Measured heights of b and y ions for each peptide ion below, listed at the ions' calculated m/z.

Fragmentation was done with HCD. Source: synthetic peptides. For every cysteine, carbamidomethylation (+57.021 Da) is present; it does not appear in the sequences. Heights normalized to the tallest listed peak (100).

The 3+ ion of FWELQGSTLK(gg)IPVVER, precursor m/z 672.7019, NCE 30
599.351,100 "y5"
712.435,24 "y6"
334.155,20 "b2"
300.179,13 "y5++"
463.198,11 "b3"
954.573,11 "y7"
175.119,8 "y1"
841.975,8 "y14++"
403.230,6 "y3"
777.454,6 "y13++"
576.282,5 "b4"
502.298,4 "y4"
720.912,4 "y12++"
1312.758,4 "y11"
304.162,3 "y2"
656.883,3 "y11++"
1168.705,3 "y9"
356.721,2 "y6++"
477.790,2 "y7++"
534.332,2 "y8++"
652.835,2 "b10++"
704.340,2 "b5"
935.015,2 "y15++"
949.441,2 "b8"
1067.657,2 "y8"

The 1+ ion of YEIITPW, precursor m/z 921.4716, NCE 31
302.150,100 "y2"
293.113,65 "b2"
406.197,39 "b3"
403.198,27 "y3"
205.097,8 "y1"
519.281,6 "b4"
620.329,6 "b5"

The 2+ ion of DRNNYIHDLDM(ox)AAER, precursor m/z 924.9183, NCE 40
175.119,100 "y1"
1028.454,57 "b8"
514.731,53 "b8++"
776.369,37 "b6"
628.786,35 "b10++"
1256.565,34 "b10"
446.236,31 "y4"
913.427,26 "b7"
663.284,24 "b5"
272.135,19 "b2"
457.217,18 "b7++"
375.199,15 "y3"
500.221,15 "b4"
571.273,13 "b9++"
304.162,12 "y2"
1141.538,12 "b9"
386.178,10 "b3"
593.271,9 "y5"
821.382,4 "y7"
411.195,3 "y7++"
537.238,3 "y9++"
702.304,3 "b11++"
1073.468,3 "y9"
1186.552,3 "y10"
867.405,1 "y14++"
936.409,1 "y8"

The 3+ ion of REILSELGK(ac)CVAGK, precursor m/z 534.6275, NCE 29
728.394,100 "b6"
761.397,90 "y7"
534.270,53 "y5"
204.134,22 "y2"
512.319,22 "b4"
437.744,19 "y8++"
275.171,16 "y3"
381.202,14 "y7++"
599.351,14 "b5"
704.376,14 "y6"
841.478,13 "b7"
874.482,13 "y8"
534.806,12 "b9++"
399.235,11 "b3"
374.240,10 "y4"
352.692,7 "y6++"
147.113,6 "y1"
898.499,6 "b8"
1068.605,5 "b9"
300.179,2 "b5++"
614.821,2 "b10++"
1003.524,2 "y9"

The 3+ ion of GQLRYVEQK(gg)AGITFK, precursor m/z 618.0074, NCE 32
636.372,100 "y6"
846.447,69 "b7"
565.334,62 "y5"
717.404,49 "b6"
974.505,47 "b8"
395.229,37 "y3"
294.181,30 "y2"
618.336,29 "b5"
878.509,28 "y7"
833.967,25 "y13++"
147.113,24 "y1"
186.087,20 "b2"
455.272,16 "b4"
777.425,11 "y12++"
439.758,9 "y7++"
608.825,7 "b9++"
508.313,6 "y4"
1006.568,6 "y8"
1135.611,6 "y9"
423.727,3 "b7++"
503.788,3 "y8++"
568.309,3 "y9++"
644.344,3 "b10++"
299.171,2 "b3"
359.206,2 "b6++"
487.756,2 "b8++"
617.843,2 "y10++"
729.397,2 "b12++"
198.118,1 "y3++"
309.672,1 "b5++"
1216.643,1 "b9"

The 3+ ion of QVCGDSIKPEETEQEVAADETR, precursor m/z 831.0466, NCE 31
662.310,100 "y6"
761.379,60 "y7"
890.421,43 "y8"
1603.708,43 "y14"
591.273,40 "y5"
1018.480,31 "y9"
405.209,30 "y3"
276.167,27 "y2"
1132.503,24 "y20++"
228.134,22 "b2"
520.236,20 "y4"
866.405,14 "y15++"
1147.523,13 "y10"
802.358,12 "y14++"
1248.570,11 "y11"
175.119,10 "y1"
388.165,6 "b3"
1052.487,6 "y19++"
966.463,5 "y17++"
1377.613,5 "y12"
737.330,4 "b13++"
574.265,3 "y10++"
1506.655,3 "y13"
1731.803,3 "y15"
647.245,2 "b6"
915.415,2 "b16++"
1023.977,2 "y18++"
1182.037,2 "y21++"

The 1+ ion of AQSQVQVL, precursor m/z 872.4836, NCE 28
514.262,100 "b5"
415.194,62 "b4"
200.103,48 "b2"
642.321,47 "b6"
741.389,41 "b7"
359.229,13 "y3"
287.135,12 "b3"
132.102,8 "y1"

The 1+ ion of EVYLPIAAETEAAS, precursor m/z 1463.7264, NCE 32
392.182,100 "b3"
229.118,52 "b2"
505.266,25 "b4"
602.318,25 "b5"
857.477,8 "b8"
786.440,6 "b7"
715.403,5 "b6"
959.468,5 "y10"
986.519,5 "b9"
1087.567,3 "b10"

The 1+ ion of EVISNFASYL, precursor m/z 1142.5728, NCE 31
229.118,100 "b2"
690.346,83 "b6"
342.202,52 "b3"
295.165,33 "y2"
761.383,24 "b7"
429.234,21 "b4"
543.277,19 "b5"

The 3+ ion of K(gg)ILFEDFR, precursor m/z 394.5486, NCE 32
322.187,100 "y2"
713.325,49 "y5"
566.257,34 "y4"
437.214,24 "y3"
469.313,17 "b3"
175.119,15 "y1"
356.229,15 "b2"
826.409,8 "y6"
616.382,3 "b4"
357.166,1 "y5++"

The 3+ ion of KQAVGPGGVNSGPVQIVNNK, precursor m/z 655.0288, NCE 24
456.269,100 "y8++"
911.531,89 "y8"
715.410,70 "y6"
474.267,64 "y4"
794.452,64 "b9"
375.199,62 "y3"
587.351,56 "y5"
968.552,46 "y9"
427.266,44 "b4"
484.780,42 "y9++"
695.383,37 "b8"
1052.548,37 "b12"
498.267,33 "b11++"
585.317,32 "y11++"
768.910,31 "y16++"
1055.584,27 "y10"
688.868,26 "b15++"
526.778,25 "b12++"
745.410,25 "b16++"
528.296,23 "y10++"
908.495,22 "b10"
1169.627,22 "y11"
261.156,18 "y2"
624.838,18 "b14++"
995.527,17 "b11"
454.751,14 "b10++"
814.478,14 "y7"
484.288,13 "b5"
575.304,12 "b13++"
740.399,11 "y15++"
328.198,10 "b3"
348.195,10 "b8++"
794.944,10 "b17++"
638.362,8 "b7"
358.208,7 "y6++"
397.730,7 "b9++"
147.113,6 "y1"
1248.670,6 "b14"
257.161,4 "b2"
818.444,4 "y17++"
319.685,3 "b7++"
634.852,3 "y12++"
851.965,3 "b18++"
853.963,2 "y18++"
908.987,2 "b19++"
663.362,1 "y13++"
691.873,1 "y14++"